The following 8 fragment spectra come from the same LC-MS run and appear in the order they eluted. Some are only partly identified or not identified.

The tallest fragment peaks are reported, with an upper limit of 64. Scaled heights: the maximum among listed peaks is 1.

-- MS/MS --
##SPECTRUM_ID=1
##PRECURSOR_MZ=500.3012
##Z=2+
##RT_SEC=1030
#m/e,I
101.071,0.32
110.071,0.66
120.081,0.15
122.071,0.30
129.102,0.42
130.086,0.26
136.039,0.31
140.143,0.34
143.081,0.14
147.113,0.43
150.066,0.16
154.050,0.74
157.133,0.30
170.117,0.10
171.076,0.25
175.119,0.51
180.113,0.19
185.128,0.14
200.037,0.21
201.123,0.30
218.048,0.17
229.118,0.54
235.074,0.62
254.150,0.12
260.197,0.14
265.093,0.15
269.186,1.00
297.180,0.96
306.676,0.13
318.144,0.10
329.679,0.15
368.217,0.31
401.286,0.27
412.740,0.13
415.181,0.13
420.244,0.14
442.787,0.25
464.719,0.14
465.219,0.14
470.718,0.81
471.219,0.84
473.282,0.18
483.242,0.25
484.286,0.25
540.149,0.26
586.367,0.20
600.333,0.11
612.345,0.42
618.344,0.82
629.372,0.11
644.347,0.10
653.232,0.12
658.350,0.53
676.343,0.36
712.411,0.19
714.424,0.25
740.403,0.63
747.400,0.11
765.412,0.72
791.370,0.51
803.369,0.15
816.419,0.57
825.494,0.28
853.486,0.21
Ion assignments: 147.113: y1, 260.197: y2, 442.787: y7²⁺, 484.286: b4, 612.345: b5, 306.676: b5²⁺, 740.403: b6, 853.486: b7, 129.102: y1-H2O, 130.086: y1-NH3, 712.411: a6, 825.494: a7, 101.071: imm. Q
Match: DRLVQQLK
Assignment confidence: medium
Close rivals: DVRIQQLK, very low

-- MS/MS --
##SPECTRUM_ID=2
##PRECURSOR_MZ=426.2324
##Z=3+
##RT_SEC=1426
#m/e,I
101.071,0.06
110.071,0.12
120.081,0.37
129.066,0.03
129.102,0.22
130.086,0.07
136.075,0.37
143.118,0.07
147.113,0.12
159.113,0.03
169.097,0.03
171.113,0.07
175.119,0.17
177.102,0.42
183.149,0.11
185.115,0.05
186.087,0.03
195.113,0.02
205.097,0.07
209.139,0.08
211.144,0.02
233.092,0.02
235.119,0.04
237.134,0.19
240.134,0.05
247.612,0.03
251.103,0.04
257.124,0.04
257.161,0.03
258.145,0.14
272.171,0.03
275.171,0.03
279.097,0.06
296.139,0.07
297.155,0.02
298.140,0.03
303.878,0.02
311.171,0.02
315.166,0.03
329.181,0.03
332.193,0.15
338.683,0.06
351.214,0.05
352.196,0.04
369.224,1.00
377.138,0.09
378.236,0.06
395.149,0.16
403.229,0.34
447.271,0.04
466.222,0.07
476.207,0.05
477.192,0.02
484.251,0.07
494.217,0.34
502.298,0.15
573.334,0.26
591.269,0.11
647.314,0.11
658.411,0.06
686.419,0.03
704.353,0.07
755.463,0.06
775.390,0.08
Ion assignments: 147.113: y1, 275.171: y2, 332.193: y3, 403.229: y4, 502.298: y5, 573.334: y6, 686.419: y7, 395.149: b3, 494.217: b4, 247.612: b4²⁺, 591.269: b5, 296.139: b5²⁺, 704.353: b6, 775.390: b7, 129.102: y1-H2O, 130.086: y1-NH3, 257.161: y2-H2O, 258.145: y2-NH3, 315.166: y3-NH3, 377.138: b3-H2O, 476.207: b4-H2O, 466.222: a4, 257.124: AGQ internal, 447.271: HVPI internal, 101.071: imm. Q, 110.071: imm. H
Match: C[+57.0215]PHVPIAVAGQK
Assignment confidence: high
Precursor mass error: -0.3 ppm; Intensity explained: 41%; Order not fixed by the main ion series: C1-H3

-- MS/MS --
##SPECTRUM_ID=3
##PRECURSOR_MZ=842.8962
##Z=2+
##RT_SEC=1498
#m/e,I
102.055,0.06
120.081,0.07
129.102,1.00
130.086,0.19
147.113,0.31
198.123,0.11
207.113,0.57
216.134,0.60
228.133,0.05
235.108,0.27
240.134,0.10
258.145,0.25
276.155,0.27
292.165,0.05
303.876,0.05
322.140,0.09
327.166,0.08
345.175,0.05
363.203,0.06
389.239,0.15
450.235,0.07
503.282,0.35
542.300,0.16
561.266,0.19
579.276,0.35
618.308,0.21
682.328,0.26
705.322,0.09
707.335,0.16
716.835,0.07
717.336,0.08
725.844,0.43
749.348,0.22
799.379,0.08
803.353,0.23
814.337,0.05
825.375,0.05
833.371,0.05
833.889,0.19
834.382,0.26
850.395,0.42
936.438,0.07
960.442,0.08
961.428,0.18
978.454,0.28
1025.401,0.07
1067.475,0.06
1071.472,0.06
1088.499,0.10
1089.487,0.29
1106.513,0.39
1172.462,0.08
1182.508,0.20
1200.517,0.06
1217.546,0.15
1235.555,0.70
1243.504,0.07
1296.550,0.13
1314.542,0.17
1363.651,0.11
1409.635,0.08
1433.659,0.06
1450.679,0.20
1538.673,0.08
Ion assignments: 147.113: y1, 276.155: y2, 389.239: y3, 503.282: y4, 618.308: y5, 749.348: y6, 850.395: y7, 978.454: y8, 1106.513: y9, 1235.555: y10, 1363.651: y11, 682.328: y11²⁺, 1450.679: y12, 725.844: y12²⁺, 799.379: y13²⁺, 235.108: b2, 322.140: b3, 450.235: b4, 579.276: b5, 707.335: b6, 936.438: b8, 1067.475: b9, 1182.508: b10, 1296.550: b11, 1409.635: b12, 705.322: b12²⁺, 1538.673: b13, 129.102: y1-H2O, 130.086: y1-NH3, 258.145: y2-H2O, 833.371: y7-NH3, 960.442: y8-H2O, 961.428: y8-NH3, 1088.499: y9-H2O, 1089.487: y9-NH3, 1217.546: y10-H2O, 1433.659: y12-NH3, 716.835: y12-H2O²⁺, 717.336: y12-NH3²⁺, 561.266: b5-H2O, 207.113: a2, 833.889: precursor-H2O²⁺, 834.382: precursor-NH3²⁺, 198.123: SK-H2O internal, 216.134: SK internal, 228.133: NL internal, 327.166: SKE-H2O internal, 345.175: SKE internal, 363.203: FSK internal, 102.055: imm. E, 120.081: imm. F
Match: SFSKEQQTMDNLEK
Assignment confidence: high
Precursor mass error: +0.3 ppm; Intensity explained: 90%; Order not fixed by the main ion series: none

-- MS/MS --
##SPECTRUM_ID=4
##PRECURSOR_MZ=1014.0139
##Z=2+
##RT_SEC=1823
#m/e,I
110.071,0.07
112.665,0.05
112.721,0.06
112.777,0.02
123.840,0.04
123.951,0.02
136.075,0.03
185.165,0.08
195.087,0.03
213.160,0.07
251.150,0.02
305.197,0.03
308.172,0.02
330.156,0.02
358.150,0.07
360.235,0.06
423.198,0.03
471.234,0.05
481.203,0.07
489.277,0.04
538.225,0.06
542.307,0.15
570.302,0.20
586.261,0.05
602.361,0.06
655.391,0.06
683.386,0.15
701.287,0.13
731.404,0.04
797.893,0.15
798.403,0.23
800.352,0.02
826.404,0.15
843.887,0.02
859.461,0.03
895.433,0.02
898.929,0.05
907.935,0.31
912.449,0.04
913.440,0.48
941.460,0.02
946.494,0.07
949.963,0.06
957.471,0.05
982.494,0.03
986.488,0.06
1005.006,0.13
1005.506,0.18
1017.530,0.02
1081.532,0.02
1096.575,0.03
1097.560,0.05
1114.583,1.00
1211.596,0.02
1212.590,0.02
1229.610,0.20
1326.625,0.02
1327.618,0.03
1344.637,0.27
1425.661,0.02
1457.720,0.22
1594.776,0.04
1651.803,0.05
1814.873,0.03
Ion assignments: 360.235: y3, 489.277: y4, 602.361: y5, 731.404: y6, 859.461: y7, 946.494: y8, 1017.530: y9, 1114.583: y10, 1229.610: y11, 1344.637: y12, 1457.720: y13, 1594.776: y14, 797.893: y14²⁺, 1651.803: y15, 826.404: y15²⁺, 1814.873: y16, 907.935: y16²⁺, 957.471: y17²⁺, 213.160: b2, 570.302: b5, 683.386: b6, 913.440: b8, 1081.532: b10, 1425.661: b13, 912.449: b16²⁺, 1096.575: y10-H2O, 1097.560: y10-NH3, 1211.596: y11-H2O, 1212.590: y11-NH3, 1326.625: y12-H2O, 1327.618: y12-NH3, 898.929: y16-H2O²⁺, 895.433: b8-H2O, 185.165: a2, 542.307: a5, 655.391: a6, 1005.006: precursor-H2O²⁺, 1005.506: precursor-NH3²⁺, 195.087: GH internal, 251.150: HL internal, 308.172: GHL internal, 358.150: YGH internal, 423.198: GHLD internal, 471.234: YGHL internal, 481.203: HLDD internal, 110.071: imm. H, 136.075: imm. Y
Match: IVYGHLDDPASQEIERGK
Assignment confidence: high
Precursor mass error: +0.6 ppm; Intensity explained: 84%; Order not fixed by the main ion series: G17-K18

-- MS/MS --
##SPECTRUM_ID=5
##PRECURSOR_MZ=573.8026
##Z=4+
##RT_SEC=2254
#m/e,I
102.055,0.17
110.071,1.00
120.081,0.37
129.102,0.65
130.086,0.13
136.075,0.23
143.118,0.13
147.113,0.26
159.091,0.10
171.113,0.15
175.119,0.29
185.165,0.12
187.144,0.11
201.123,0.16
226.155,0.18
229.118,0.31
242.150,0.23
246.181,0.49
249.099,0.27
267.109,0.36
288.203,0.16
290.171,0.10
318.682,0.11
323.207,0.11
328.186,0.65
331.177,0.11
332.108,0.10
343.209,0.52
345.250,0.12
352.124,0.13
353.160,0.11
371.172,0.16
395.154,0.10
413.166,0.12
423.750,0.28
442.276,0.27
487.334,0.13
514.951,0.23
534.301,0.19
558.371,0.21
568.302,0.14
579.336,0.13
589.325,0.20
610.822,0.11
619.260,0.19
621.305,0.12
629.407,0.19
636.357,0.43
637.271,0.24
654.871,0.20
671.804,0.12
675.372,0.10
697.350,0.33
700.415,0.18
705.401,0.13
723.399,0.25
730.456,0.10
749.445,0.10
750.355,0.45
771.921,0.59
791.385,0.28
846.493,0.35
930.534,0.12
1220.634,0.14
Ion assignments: 175.119: y1, 343.209: y3, 442.276: y4, 579.336: y5, 290.171: y5²⁺, 636.357: y6, 318.682: y6²⁺, 749.445: y7, 846.493: y8, 423.750: y8²⁺, 1220.634: y12, 610.822: y12²⁺, 723.399: y14²⁺, 771.921: y15²⁺, 514.951: y15³⁺, 267.109: b2, 637.271: b5, 750.355: b6, 249.099: b2-H2O, 619.260: b5-H2O, 102.055: a1, 143.118: LG-CO internal, 171.113: LG internal, 226.155: PK internal, 323.207: PPK internal, 353.160: PSW-H2O internal, 371.172: PSW internal, 110.071: imm. H, 159.091: imm. W
Match: [+42.0106]-SHPSWLPPKSTGEPLGHVPAR
Assignment confidence: high
Precursor mass error: +0.1 ppm; Intensity explained: 51%; Order not fixed by the main ion series: S1-H2, P3-W5, P8-K9, S10-E13, P19-A20

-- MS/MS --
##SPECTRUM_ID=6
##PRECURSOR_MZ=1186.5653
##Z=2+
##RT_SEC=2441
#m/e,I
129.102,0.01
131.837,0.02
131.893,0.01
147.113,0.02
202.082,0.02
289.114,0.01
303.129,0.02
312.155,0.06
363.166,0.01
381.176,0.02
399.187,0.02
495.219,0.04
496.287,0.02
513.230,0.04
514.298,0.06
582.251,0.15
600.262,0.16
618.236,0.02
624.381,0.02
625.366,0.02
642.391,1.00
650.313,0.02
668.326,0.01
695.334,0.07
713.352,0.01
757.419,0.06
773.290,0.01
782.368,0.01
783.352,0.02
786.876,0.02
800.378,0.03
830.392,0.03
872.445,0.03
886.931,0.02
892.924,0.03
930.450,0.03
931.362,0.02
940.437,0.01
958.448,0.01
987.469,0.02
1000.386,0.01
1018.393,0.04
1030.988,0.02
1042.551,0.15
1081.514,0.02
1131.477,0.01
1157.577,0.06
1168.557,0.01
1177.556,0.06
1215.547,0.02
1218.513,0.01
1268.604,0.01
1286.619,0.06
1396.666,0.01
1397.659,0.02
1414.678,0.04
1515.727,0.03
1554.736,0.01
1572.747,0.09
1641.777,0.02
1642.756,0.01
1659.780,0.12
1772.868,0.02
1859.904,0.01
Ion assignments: 147.113: y1, 642.391: y5, 757.419: y6, 872.445: y7, 1042.551: y9, 1157.577: y10, 1286.619: y11, 1414.678: y12, 1515.727: y13, 1572.747: y14, 786.876: y14²⁺, 1659.780: y15, 830.392: y15²⁺, 1772.868: y16, 886.931: y16²⁺, 1859.904: y17, 930.450: y17²⁺, 987.469: y18²⁺, 1030.988: y19²⁺, 1081.514: y20²⁺, 312.155: b3, 399.187: b4, 513.230: b5, 600.262: b6, 713.352: b7, 800.378: b8, 958.448: b10, 1215.547: b12, 129.102: y1-H2O, 624.381: y5-H2O, 625.366: y5-NH3, 1268.604: y11-H2O, 1396.666: y12-H2O, 1397.659: y12-NH3, 1554.736: y14-H2O, 1641.777: y15-H2O, 1642.756: y15-NH3, 381.176: b4-H2O, 495.219: b5-H2O, 582.251: b6-H2O, 695.334: b7-H2O, 782.368: b8-H2O, 783.352: b8-NH3, 940.437: b10-H2O, 1177.556: precursor-H2O²⁺, 202.082: SN internal, 289.114: SNS internal, 303.129: TSN internal, 496.287: PRLE internal
Match: [-17.0265]-QVTSNSLSGTQEDGLDDPRLEK
Assignment confidence: high
Precursor mass error: +0.9 ppm; Intensity explained: 90%; Order not fixed by the main ion series: Q1-V2, G14-L15, P18-E21

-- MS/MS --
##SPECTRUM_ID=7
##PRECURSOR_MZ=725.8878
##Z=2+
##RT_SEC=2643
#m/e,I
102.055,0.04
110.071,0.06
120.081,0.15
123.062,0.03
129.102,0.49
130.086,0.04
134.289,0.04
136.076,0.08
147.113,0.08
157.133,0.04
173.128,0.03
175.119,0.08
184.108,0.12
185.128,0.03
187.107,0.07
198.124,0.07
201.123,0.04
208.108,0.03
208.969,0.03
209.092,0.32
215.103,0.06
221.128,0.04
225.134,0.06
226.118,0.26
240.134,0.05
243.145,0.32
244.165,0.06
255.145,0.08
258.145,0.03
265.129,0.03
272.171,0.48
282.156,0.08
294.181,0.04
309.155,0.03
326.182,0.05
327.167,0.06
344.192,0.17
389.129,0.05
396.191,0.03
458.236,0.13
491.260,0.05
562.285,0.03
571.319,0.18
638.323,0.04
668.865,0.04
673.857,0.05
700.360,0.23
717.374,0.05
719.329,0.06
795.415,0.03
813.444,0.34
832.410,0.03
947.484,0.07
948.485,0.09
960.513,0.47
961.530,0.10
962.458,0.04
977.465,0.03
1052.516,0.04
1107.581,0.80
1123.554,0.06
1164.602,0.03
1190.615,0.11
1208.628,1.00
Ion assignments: 175.119: y1, 272.171: y2, 458.236: y4, 571.319: y5, 700.360: y6, 813.444: y7, 960.513: y8, 1107.581: y9, 1208.628: y10, 668.865: y11²⁺, 243.145: b2, 344.192: b3, 491.260: b4, 638.323: b5, 255.145: y2-NH3, 1190.615: y10-H2O, 225.134: b2-H2O, 226.118: b2-NH3, 326.182: b3-H2O, 327.167: b3-NH3, 717.374: precursor-NH3²⁺, 396.191: TFF internal, 102.055: imm. E, 120.081: imm. F
Match: NKTFFLEIGEPR
Assignment confidence: high
Precursor mass error: -0.4 ppm; Intensity explained: 66%; Order not fixed by the main ion series: G9-E10

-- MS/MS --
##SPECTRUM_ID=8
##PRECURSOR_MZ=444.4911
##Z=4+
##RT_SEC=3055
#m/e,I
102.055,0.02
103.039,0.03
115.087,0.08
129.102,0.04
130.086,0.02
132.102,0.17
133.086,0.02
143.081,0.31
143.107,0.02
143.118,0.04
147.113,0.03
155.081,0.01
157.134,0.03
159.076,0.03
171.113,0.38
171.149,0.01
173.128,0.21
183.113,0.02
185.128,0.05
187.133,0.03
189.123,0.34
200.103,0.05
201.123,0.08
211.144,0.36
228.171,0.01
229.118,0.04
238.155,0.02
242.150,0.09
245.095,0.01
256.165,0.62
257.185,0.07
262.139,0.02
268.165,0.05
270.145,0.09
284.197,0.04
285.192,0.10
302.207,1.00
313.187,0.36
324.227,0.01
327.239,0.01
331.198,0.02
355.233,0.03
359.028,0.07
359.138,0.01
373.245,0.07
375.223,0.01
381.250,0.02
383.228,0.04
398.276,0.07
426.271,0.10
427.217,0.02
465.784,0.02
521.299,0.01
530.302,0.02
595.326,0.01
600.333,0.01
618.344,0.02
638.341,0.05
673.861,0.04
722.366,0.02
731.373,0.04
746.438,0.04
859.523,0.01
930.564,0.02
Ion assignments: 147.113: y1, 262.139: y2, 375.223: y3, 618.344: y5, 746.438: y6, 859.523: y7, 930.564: y8, 465.784: y8²⁺, 530.302: y9²⁺, 638.341: y11²⁺, 673.861: y12²⁺, 731.373: y13²⁺, 201.123: b2, 129.102: y1-H2O, 130.086: y1-NH3, 600.333: y5-H2O, 521.299: y9-H2O²⁺, 722.366: y13-H2O²⁺, 183.113: b2-H2O, 173.128: a2, 102.055: imm. E
Match: SLLDASEEAIKKDLDK
Assignment confidence: fairly high
Precursor mass error: -0.4 ppm; Intensity explained: 13%; Order not fixed by the main ion series: S1-L2, S6-E7, K12-D13

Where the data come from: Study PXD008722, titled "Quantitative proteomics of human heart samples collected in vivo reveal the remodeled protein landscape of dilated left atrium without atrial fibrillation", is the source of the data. The sample material stems from Homo sapiens. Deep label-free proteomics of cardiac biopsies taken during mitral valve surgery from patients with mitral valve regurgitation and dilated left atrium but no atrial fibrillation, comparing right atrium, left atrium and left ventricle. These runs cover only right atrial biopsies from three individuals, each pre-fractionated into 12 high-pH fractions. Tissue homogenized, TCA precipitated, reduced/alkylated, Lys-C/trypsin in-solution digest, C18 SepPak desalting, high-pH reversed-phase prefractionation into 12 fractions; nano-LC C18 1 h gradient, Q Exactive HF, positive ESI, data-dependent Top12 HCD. Sample conditions: material: right atrium biopsy; clinical group: mitral valve regurgitation; fraction: 2. Digestion enzyme: trypsin. Precursor fragmentation: HCD.